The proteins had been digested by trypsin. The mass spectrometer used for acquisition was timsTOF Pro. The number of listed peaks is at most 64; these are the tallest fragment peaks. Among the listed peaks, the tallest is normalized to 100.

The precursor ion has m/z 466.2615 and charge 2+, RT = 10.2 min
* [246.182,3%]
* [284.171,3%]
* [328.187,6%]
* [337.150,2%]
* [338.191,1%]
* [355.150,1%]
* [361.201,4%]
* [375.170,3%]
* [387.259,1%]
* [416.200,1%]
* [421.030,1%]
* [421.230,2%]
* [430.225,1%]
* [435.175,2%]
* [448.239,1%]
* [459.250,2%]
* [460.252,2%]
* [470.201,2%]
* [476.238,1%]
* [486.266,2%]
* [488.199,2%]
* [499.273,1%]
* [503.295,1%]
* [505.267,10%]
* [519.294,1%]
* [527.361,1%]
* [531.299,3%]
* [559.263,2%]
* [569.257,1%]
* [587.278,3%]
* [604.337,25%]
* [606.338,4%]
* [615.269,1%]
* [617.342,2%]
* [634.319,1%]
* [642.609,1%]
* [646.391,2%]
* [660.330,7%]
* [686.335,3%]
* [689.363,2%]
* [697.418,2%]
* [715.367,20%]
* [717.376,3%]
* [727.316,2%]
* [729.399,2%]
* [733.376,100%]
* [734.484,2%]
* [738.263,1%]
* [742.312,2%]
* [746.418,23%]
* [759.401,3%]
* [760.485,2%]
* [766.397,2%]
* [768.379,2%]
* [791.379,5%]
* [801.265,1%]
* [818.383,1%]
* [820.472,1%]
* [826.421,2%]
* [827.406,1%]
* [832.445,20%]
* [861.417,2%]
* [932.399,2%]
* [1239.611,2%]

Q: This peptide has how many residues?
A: Number of residues: 9.

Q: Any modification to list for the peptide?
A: Modifications to report: none.

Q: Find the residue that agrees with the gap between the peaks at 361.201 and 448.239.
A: Delta = 87.038; match: serine (S) (residue mass 87.032).

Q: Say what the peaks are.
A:
ion	m/z
y7	733.376
y6	604.337
y8	832.445
y7-H2O	715.367
y5	505.267
b3	328.187
y3	361.201
y2	246.182
b7	686.335
y4	448.239
y4-H2O	430.225

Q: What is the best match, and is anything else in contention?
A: VVEVGSDVK
Posterior probability: 99%

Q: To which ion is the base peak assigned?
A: m/z 733.376 = y7; the last 7 residues (EVGSDVK), charge 1+.

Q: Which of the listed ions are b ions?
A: b3 and b7.